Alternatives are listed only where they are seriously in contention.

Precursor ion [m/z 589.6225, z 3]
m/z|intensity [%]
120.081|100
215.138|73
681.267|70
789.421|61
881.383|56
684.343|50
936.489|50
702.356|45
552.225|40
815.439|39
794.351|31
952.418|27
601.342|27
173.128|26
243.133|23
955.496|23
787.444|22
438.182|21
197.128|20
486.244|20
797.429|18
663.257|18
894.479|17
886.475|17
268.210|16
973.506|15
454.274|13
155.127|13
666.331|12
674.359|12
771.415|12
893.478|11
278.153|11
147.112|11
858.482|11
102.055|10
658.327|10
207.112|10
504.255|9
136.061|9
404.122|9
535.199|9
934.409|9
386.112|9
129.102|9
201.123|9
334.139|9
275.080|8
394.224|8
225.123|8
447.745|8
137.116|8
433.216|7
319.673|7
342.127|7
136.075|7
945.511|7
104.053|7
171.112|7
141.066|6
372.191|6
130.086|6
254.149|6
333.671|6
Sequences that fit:
- EFRAPTLASLENC[Carbamidomethyl]MK | almost certain
PTMs: carbamidomethylation on C13
Chemical formula: C75H123N21O24S2
Monoisotopic mass: 1765.8491 Da
Intensity explained: 72%
Backbone bonds with an ion: 11 of 14
Protein: Translocation protein SEC63 homolog (SEC63, Q9UGP8)
Location: 354-368
Order taken from the database: E1-R3, P5-T6
Fragment annotation: a1 (102.055); immonium M (104.053); immonium F (120.081); y1-18 (129.102); y1-17 (130.086); y1 (147.112); internal SL-28 (173.128); internal TL-18 (197.128); internal SL (201.123); internal TL (215.138); internal LE-18 (225.123); internal LE (243.133); internal NC[Carbamidomethyl] (275.080); y2 (278.153); internal ENC[Carbamidomethyl]-18 (386.112); internal ENC[Carbamidomethyl] (404.122); b3 (433.216); y3 (438.182); b4-18 (486.244); b4 (504.255); y4-17 (535.199); y4 (552.225); y5-18 (663.257); a6 (674.359); y5 (681.267); b6-18 (684.343); b6 (702.356); a7 (787.444); y6 (794.351); b7-18 (797.429); b7 (815.439); a8 (858.482); y7 (881.383); b8 (886.475); y8-18 (934.409); a9 (945.511); y8 (952.418); b9-18 (955.496); b9 (973.506)

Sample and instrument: Organism(s): Homo sapiens. Sample conditions: strain: HEK293; material: cells; extract: total proteome; method: SILAC labelling; fraction: 04. Peptides were generated by digestion with trypsin. These are HCD spectra.